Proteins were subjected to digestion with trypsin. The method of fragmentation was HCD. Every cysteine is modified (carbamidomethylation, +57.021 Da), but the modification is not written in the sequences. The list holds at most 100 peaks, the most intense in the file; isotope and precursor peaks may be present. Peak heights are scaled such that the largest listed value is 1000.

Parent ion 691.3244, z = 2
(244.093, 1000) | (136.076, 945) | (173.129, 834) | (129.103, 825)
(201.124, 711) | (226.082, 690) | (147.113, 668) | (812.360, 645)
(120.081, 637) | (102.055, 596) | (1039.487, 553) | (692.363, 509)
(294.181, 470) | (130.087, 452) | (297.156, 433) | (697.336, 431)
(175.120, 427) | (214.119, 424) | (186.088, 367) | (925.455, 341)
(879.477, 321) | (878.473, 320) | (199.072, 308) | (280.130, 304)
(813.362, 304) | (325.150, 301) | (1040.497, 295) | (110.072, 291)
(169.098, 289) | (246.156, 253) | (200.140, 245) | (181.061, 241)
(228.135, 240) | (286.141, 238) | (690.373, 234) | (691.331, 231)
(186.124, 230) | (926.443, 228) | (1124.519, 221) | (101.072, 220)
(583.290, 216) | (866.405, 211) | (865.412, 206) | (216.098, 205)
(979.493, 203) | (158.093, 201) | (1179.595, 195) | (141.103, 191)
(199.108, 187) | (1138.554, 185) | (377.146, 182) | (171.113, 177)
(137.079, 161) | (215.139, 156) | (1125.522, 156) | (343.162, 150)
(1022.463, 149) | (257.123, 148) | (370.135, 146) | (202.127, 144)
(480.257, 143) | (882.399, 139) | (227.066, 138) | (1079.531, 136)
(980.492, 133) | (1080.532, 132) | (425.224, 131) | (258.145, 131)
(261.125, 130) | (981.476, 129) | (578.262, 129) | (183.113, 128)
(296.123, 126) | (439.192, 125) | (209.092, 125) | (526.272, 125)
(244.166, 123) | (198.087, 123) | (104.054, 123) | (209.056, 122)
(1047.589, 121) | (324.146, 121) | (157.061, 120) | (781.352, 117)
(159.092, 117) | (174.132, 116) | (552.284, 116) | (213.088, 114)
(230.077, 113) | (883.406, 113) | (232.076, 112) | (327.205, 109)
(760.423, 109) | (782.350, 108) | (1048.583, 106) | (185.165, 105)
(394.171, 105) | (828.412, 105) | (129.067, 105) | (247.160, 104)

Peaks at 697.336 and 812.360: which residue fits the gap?
They sit 115.024 apart, and that matches aspartate (D) (residue mass 115.027).

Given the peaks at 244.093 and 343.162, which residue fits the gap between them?
Peak-to-peak difference 99.069; matches valine (V), residue mass 99.068.

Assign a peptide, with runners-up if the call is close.
ENVNLDNGTMFK
P(correct): 99%
Could also be: none

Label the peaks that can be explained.
244.093 → b2
129.103 → y1-H2O
226.082 → b2-H2O
147.113 → y1
812.360 → y7
120.081 → immonium F
102.055 → a1
1039.487 → y9
294.181 → y2
130.087 → y1-NH3
697.336 → y6
925.455 → y8
813.362 → y7 isotope
325.150 → b3-H2O
1040.497 → y9 isotope
583.290 → y5
216.098 → a2
1138.554 → y10
343.162 → b3
1022.463 → y9-NH3
227.066 → b2-NH3
425.224 → y3
439.192 → b4-H2O
526.272 → y4
104.054 → immonium M
781.352 → b7-H2O
552.284 → b5-H2O
327.205 → internal-VNL
782.350 → b7-H2O isotope